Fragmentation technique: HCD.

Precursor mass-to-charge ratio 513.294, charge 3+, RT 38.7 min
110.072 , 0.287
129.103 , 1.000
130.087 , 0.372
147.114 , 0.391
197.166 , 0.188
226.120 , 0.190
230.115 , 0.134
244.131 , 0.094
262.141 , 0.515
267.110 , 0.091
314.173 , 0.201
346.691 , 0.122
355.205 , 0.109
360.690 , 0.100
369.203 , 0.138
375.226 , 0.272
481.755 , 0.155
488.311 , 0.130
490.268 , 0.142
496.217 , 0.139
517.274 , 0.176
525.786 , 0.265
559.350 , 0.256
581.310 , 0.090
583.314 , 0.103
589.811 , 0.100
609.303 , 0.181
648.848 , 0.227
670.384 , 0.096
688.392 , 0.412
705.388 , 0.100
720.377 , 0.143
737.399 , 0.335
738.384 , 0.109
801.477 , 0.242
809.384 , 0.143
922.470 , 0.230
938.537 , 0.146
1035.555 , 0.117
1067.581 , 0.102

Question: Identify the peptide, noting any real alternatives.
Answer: KLTQEHIEALLDK (99%)

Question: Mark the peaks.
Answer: imm(H) 110.07, y1-H2O 129.10, y1-NH3 130.09, y1 147.11, internal TQ 230.12, y2-H2O 244.13, y2 262.14, internal EH 267.11, internal IEA 314.17, b6-NH3++ 360.69, b6++ 369.20, y3 375.23, b8-NH3++ 481.76, y4 488.31, b8++ 490.27, internal TQEH 496.22, b9-NH3++ 517.27, b9++ 525.79, y5 559.35, b5-NH3 583.31, y10-NH3++ 589.81, y11++ 648.85, y6-H2O 670.38, y6 688.39, y12++ 705.39, b6-NH3 720.38, b6 737.40, y7 801.48, y8 938.54, y9 1067.58

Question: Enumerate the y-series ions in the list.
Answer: y1, y2, y3, y4, y5, y6, y7, y8, y9, y11 and y12.

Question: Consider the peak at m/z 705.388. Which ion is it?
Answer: The peak at m/z 705.388 comes from y12++, that is, the last 12 residues (LTQEHIEALLDK), charge 2+.

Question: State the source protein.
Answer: Serine/threonine-protein kinase B-raf (BRAF, P15056), residues 55 to 67.

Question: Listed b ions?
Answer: b6, b8 and b9.